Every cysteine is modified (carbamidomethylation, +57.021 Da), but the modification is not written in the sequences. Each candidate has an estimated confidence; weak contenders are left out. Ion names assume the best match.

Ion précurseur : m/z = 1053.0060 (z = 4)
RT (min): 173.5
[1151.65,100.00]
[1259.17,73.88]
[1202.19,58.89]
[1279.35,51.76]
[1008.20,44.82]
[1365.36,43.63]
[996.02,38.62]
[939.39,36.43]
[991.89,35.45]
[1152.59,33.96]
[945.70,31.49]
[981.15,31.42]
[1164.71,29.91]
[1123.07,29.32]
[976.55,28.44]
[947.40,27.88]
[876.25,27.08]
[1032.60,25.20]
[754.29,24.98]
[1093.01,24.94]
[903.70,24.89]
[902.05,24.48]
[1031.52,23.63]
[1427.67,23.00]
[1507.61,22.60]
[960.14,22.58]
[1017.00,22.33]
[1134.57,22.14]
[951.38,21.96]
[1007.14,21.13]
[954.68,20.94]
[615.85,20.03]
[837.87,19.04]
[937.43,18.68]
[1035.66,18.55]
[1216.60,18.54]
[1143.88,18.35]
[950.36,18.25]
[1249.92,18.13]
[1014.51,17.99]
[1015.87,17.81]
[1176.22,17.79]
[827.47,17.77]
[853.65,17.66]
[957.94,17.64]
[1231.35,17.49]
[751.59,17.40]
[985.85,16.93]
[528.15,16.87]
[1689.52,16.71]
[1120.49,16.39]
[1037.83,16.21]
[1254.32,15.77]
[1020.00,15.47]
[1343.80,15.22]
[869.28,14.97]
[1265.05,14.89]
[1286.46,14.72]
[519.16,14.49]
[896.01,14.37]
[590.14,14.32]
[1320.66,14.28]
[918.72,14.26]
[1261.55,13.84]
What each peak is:
y_15++ 876.25
y_17++ 1008.20
y_19++ 1123.07
y_20++ 1151.65
y_22++ 1259.17
y_23+++ 902.05
y_28+++ 1093.01
y_29++ 1689.52
b_4+ 519.16
b_9+ 1032.60
b_16++ 954.68
b_9-H2O+ 1014.51
y_21++ or y_31+++ 1202.19
Rank 1: YFAHSILTVSEEEWNTGQ[Deamidated]TYTCVVAHEALPNRVTER - about even; else YFAHSILTVSEEEWNTGQTYTCVVAHEALPN[Deamidated]RVTER - less likely

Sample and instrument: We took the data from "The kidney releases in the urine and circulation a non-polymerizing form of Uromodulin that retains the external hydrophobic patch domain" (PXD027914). Sample origin: Homo sapiens. Protein digestion was performed with trypsin. The technique used to fragment the peptides was CID. Fragment tolerance: 0.5 m/z.